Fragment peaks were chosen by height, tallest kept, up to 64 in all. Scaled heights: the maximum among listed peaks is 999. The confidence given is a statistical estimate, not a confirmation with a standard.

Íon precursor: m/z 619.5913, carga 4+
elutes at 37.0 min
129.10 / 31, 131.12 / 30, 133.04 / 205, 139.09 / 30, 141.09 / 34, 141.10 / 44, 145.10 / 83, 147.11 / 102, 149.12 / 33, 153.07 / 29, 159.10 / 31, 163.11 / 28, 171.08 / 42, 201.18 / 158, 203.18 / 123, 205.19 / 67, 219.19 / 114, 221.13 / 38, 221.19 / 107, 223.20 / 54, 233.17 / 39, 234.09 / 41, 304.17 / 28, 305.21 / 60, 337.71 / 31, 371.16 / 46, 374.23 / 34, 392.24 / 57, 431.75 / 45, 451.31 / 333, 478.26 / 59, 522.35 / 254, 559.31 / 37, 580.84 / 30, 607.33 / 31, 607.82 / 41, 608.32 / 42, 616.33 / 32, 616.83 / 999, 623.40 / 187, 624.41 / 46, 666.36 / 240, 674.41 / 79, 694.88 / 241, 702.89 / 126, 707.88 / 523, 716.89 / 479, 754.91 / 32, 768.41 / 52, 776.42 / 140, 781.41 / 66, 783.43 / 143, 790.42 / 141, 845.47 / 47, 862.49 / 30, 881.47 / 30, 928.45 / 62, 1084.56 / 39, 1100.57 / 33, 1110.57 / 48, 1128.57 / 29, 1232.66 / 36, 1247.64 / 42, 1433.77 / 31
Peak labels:
ion	m/z
y1	451.31
y2	522.35
y3	623.40
y4	783.43
b1	392.24
b3	607.33
b5	862.49
b5^2	431.75
b8^2	559.31
b9	1232.66
b9^2	616.83
b10^2	666.36
b11^2	716.89
b12^2	790.42
b5-17	845.47
b9-18^2	607.82
b9-17^2	608.32
b11-18^2	707.88
b12-18^2	781.41
PGTD internal	371.16
C(cam) immonium	133.04
tag ion	305.21
Likeliest peptide: [+304.2054]-SQSVRPGTDVTFIC[+57.0215]TAK[+304.2054] 99%
Monoisotopic mass: 2474.3413 Da
Mass error: -2.1 ppm
Intensity explained: 62%
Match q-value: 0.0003
Neutral mass: 2474.336 Da

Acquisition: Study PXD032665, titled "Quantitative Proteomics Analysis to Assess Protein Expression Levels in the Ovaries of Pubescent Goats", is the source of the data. The sample material stems from Capra hircus. Sample details: strain: Anhui white goat; material: ovary; itraq mix: prepubertal and pubertal ovaries. Protease: trypsin. Tandem mass spectra were obtained on Q Exactive HF.